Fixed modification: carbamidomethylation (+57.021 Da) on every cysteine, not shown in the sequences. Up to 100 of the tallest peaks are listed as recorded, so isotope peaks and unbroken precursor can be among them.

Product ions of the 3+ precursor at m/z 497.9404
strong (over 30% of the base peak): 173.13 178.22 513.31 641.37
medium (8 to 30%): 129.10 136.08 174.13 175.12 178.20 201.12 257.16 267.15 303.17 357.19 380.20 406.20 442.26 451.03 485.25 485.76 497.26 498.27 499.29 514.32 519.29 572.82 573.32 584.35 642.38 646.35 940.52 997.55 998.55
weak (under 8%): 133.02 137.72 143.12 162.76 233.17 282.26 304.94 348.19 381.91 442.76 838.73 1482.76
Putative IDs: {"SLFFGGK(gg)GAPLQR": 0.99}
PTMs: a diglycine remnant of ubiquitin on K7; Elemental formula: C68H106N20O18; Calculated mass: 1490.7994 Da; Mass error: -0.0 ppm; Backbone bonds with an ion: 10 of 12; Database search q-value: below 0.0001; Protein match: tRNA endonuclease ANKZF1 (ANKZF1, Q9H8Y5); Location: 304-316; Species: Homo sapiens; Measured neutral mass: 1490.799 Da; Residues the ladder does not order: S1-L2, P10-L11
Peaks accounted for: 173.13 a2, 513.31 y4, 641.37 y6, 997.55 y9, 514.32 y4 13C, 201.12 b2, 572.82 y10++, 642.38 y6 13C, 442.26 y7++, 175.12 y1, 998.55 y9 13C, 357.19 int GGK(gg), 573.32 y10++ 13C, 257.16 y4++, 940.52 y8, 584.35 y5, 646.35 y11++, 303.17 y2, 174.13 a2 13C, 348.19 b3, 442.76 y7++ 13C

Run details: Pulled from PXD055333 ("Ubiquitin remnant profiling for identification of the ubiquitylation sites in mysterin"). The biological source of the sample is Homo sapiens. Sample details: strain: HEK293T; material: cells; genotype: mysterin RING finger mutant (H4014N) overexpression; extract: K-ε-GG ubiquitin remnant peptide enrichment. The peptides come from proteins digested with trypsin. Spectra from Orbitrap Fusion Lumos, fragmentation method HCD.